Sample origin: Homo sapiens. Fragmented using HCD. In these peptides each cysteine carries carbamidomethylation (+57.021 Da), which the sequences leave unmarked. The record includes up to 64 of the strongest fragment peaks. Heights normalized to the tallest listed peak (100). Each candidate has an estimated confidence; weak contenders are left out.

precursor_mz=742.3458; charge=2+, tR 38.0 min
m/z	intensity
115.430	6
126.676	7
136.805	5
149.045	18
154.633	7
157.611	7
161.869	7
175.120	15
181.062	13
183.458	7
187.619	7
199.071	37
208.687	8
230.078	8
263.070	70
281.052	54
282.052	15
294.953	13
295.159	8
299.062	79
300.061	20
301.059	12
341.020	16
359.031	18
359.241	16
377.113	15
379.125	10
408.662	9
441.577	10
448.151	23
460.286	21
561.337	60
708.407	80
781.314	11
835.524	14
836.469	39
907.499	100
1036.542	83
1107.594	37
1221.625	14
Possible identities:
  M(ox)DNAEAQFTTALR (secure, 99%)
PTMs: oxidation on M1
Calculated mass: 1482.6773 Da
Mass error: -0.2 ppm
Backbone bonds with an ion: 10 of 12
Measured neutral mass: 1482.677 Da
Peaks accounted for:
115.430	6	unassigned
126.676	7	unassigned
136.805	5	unassigned
149.045	18	unassigned
154.633	7	unassigned
157.611	7	unassigned
161.869	7	unassigned
175.120	15	y1
181.062	13	unassigned
183.458	7	unassigned
187.619	7	unassigned
199.071	37	b2-CH4SO
208.687	8	unassigned
230.078	8	internal DN
263.070	70	b2
281.052	54	unassigned
282.052	15	unassigned
294.953	13	unassigned
295.159	8	unassigned
299.062	79	unassigned
300.061	20	unassigned
301.059	12	unassigned
341.020	16	unassigned
359.031	18	unassigned
359.241	16	y3
377.113	15	b3
379.125	10	unassigned
408.662	9	unassigned
441.577	10	unassigned
448.151	23	b4
460.286	21	y4
561.337	60	y5
708.407	80	y6
781.314	11	unassigned
835.524	14	unassigned
836.469	39	y7
907.499	100	y8
1036.542	83	y9
1107.594	37	unassigned
1221.625	14	y11